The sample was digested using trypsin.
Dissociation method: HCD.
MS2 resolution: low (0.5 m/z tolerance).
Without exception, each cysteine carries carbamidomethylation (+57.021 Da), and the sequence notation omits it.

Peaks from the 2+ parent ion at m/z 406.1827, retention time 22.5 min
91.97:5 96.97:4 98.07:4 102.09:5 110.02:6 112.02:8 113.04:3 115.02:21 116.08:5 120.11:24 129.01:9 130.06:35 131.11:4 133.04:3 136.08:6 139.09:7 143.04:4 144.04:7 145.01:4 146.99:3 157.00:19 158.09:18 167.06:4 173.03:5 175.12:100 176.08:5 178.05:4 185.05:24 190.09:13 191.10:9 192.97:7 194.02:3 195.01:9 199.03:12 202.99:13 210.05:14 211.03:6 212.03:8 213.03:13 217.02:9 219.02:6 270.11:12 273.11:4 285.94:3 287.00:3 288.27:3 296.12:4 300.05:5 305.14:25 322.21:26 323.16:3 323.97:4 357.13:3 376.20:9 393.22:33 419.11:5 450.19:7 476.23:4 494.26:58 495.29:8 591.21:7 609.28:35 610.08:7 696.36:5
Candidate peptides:
#1 DSDTAFR 0.99
Mods: none; Monoisotopic mass: 810.3508 Da; Backbone bonds with an ion: 6 of 6; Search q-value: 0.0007; Precursor neutral mass: 810.351 Da; Order not fixed by the main ion series: none
Peaks accounted for: y1 = 175.12, y2 = 322.21, y3 = 393.22, y4 = 494.26, y5 = 609.28, y6 = 696.36, b2 = 202.99, b4 = 419.11, y1-H2O = 157.00, y3-NH3 = 376.20, y4-H2O = 476.23, y5-H2O = 591.21, b2-H2O = 185.05, b3-H2O = 300.05, y2-NH3 or y5²⁺ = 305.14, immonium F = 120.11, y4 isotope = 495.29